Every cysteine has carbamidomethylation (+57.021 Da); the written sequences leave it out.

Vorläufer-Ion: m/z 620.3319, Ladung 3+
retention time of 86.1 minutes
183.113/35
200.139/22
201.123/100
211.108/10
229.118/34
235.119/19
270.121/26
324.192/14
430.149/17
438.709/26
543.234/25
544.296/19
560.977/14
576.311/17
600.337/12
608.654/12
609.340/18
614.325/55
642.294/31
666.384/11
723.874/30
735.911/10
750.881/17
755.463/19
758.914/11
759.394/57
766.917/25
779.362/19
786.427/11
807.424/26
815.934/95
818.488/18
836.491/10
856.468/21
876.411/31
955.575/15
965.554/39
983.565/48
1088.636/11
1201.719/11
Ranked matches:
1. EVLAGRPLFPHVLCHN (firm)
Modifications: only the fixed ones | Chemical formula: C84H131N25O21S | Calculated monoisotopic mass: 1857.9672 Da | Precursor mass error: +3.6 ppm | Share of listed intensity explained: 79% | Backbone bonds with an ion: 10 of 15 | From protein: Heterogeneous nuclear ribonucleoprotein U (HNRNPU, Q00839) | Protein positions: 437-452 | Residues the ladder does not order: E1-V2, G5-L8, H15-N16
Annotation: a2 = 201.123; b2-H2O = 211.108; b2 = 229.118; internal-PH = 235.119; y2 = 270.121; b3-H2O = 324.192; y3 = 430.149; y7²⁺ = 438.709; y4 = 543.234; y14³⁺ = 544.296; b11-H2O²⁺ = 600.337; b11²⁺ = 609.340; prec-H2O³⁺ = 614.325; y5 = 642.294; y12²⁺ = 723.874; y13-NH3²⁺ = 750.881; y13²⁺ = 759.394; y6 = 779.362; b14-H2O²⁺ = 786.427; y14-NH3²⁺ = 807.424; y14²⁺ = 815.934; b8-H2O = 818.488; b8 = 836.491; y7 = 876.411; a9 = 955.575; b9-H2O = 965.554; b9 = 983.565

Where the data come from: The sample was taken from Homo sapiens. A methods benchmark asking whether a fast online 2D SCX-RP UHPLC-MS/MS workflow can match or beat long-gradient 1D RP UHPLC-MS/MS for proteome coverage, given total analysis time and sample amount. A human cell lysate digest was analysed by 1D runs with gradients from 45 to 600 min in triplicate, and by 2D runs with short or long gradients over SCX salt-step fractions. Sample details: run type: fraction series; material: cell lysate tryptic digest; method: 2D SCX-RP UHPLC-MS/MS, long gradients; fraction: SCX 500 mM salt step. Tandem mass spectra were obtained by HCD.